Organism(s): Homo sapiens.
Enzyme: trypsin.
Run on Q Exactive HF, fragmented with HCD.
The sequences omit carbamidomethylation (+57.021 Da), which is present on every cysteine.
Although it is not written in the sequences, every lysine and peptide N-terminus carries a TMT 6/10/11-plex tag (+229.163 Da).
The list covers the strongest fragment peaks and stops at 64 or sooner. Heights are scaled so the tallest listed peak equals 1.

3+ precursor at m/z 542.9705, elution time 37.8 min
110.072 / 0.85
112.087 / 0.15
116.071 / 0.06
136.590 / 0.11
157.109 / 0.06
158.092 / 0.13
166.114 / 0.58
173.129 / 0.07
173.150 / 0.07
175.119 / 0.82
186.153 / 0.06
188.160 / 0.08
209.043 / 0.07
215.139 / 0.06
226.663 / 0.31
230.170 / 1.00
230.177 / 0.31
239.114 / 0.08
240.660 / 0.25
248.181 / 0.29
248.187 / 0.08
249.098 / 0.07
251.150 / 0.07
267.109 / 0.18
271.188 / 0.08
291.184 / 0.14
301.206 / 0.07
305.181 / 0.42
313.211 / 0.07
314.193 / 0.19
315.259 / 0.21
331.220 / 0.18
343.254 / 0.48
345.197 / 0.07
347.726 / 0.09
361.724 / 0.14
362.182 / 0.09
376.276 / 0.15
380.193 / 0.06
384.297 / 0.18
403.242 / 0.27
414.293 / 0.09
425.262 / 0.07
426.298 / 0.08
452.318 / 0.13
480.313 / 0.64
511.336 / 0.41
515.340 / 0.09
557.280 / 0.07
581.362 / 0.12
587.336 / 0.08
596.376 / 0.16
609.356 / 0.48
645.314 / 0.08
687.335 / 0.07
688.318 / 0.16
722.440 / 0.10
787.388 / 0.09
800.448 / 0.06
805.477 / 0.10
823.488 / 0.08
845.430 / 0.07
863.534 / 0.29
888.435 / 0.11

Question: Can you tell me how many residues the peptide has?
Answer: It contains 11 residues.

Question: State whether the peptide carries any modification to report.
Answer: Negative.

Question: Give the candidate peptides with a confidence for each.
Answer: LHELTVMQDRR
Confidence in the match: 0.99

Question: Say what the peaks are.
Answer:
ion	m/z
cleaved tag	230.170
immonium H	110.072
y1	175.119
b2	480.313
y2++	166.114
b1	343.254
b3	609.356
b3++	305.181
b5-H2O++	403.242
b2++	240.660
a1	315.259
y2-NH3	314.193
y2	331.220
internal-HE	267.109
y5-NH3	688.318
immonium R-NH3	112.087
b4++	361.724
y1-NH3	158.092
a2	452.318
a3	581.362
y7-NH3	888.435
b4	722.440
b5-H2O	805.477
y6-NH3	787.388
internal-HEL-H2O	362.182
b5	823.488
internal-HE-CO	239.114
internal-HE-H2O	249.098
y4-NH3	557.280
y5-H2O	687.335
y2-H2O	313.211
y1-H2O	157.109
internal-LT	215.139
internal-HEL	380.193

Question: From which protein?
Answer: Kinesin-1 heavy chain (KIF5B, P33176), residues 765 to 775.

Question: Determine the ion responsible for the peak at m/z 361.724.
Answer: m/z 361.724 is assigned as b4++, that is, the first 4 residues (LHEL), charge 2+.

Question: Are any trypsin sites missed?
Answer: 1 left uncut: after R10.

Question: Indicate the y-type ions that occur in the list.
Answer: y1 and y2.